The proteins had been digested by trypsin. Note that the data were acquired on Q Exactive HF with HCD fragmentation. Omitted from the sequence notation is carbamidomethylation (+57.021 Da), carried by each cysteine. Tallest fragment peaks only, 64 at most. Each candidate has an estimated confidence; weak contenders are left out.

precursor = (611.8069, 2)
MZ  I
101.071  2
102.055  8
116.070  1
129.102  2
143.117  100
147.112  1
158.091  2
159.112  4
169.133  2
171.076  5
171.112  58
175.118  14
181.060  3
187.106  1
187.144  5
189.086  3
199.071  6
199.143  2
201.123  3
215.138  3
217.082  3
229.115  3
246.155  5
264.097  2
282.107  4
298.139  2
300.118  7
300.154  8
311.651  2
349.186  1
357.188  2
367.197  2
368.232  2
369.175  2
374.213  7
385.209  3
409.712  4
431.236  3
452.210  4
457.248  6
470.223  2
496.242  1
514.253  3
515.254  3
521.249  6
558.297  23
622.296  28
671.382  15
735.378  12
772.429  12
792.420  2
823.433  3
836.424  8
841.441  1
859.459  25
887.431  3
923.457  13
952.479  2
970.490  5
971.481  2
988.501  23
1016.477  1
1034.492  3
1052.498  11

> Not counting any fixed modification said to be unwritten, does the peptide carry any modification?
Yes: oxidation on M8.

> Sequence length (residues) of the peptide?
11 residues.

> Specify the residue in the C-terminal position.
Arginine [R].

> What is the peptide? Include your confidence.
* AVESTITM[Oxidation]QAR: almost certain

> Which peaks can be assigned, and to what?
175.118 -> y1 | 246.155 -> y2 | 374.213 -> y3 | 521.249 -> y4 | 622.296 -> y5 | 311.651 -> y5²⁺ | 735.378 -> y6 | 836.424 -> y7 | 923.457 -> y8 | 1052.498 -> y9 | 171.112 -> b2 | 300.154 -> b3 | 158.091 -> y1-NH3 | 357.188 -> y3-NH3 | 457.248 -> y4-CH4SO | 558.297 -> y5-CH4SO | 671.382 -> y6-CH4SO | 772.429 -> y7-CH4SO | 409.712 -> y7-H2O²⁺ | 859.459 -> y8-CH4SO | 988.501 -> y9-CH4SO | 1034.492 -> y9-H2O | 369.175 -> b4-H2O | 470.223 -> b5-H2O | 143.117 -> a2 | 171.076 -> int(ST-H2O) | 187.144 -> int(TI-CO) | 189.086 -> int(ST) | 199.071 -> int(ES-H2O) | 201.123 -> int(VE-CO) | 215.138 -> int(TI) | 217.082 -> int(ES) | 229.115 -> int(VE) | 101.071 -> immonium Q | 102.055 -> immonium E